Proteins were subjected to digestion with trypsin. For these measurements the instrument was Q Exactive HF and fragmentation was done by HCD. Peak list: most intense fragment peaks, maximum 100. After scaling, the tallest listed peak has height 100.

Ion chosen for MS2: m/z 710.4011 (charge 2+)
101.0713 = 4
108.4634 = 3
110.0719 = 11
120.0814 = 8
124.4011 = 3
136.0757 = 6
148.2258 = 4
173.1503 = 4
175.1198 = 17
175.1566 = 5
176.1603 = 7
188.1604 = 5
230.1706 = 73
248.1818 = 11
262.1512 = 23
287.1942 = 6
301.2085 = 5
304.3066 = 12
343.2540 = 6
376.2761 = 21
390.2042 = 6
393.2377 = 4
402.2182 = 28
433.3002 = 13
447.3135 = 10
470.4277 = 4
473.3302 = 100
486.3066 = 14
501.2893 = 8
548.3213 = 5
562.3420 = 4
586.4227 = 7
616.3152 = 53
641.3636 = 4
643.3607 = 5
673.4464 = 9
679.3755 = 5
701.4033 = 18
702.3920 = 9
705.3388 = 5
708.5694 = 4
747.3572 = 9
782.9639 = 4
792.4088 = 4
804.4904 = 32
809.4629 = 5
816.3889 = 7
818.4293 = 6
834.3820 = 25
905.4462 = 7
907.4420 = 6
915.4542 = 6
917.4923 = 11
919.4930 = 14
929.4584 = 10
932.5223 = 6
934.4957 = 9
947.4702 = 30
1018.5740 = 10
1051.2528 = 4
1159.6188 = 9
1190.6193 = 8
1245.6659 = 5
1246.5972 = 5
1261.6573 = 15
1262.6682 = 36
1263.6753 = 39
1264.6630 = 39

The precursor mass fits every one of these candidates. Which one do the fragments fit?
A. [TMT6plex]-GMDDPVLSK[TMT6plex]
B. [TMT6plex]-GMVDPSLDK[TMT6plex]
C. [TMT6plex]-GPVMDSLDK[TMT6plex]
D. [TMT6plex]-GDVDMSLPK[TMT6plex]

D, peptide [TMT6plex]-GDVDMSLPK[TMT6plex]. Series b and y, matched ions: 2 for A, 2 for B, 2 for C and 13 for D.

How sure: 99%
Fragment assignments: {"230.17": "cleaved tag", "287.19": "b1", "376.28": "y1", "402.22": "b2", "473.33": "y2", "501.29": "b3", "586.42": "y3", "616.32": "b4", "673.45": "y4", "701.40": "p-H2O²⁺", "747.36": "b5", "804.49": "y5", "816.39": "b6-H2O", "834.38": "b6", "929.46": "b7-H2O", "947.47": "b7", "1018.57": "y7"}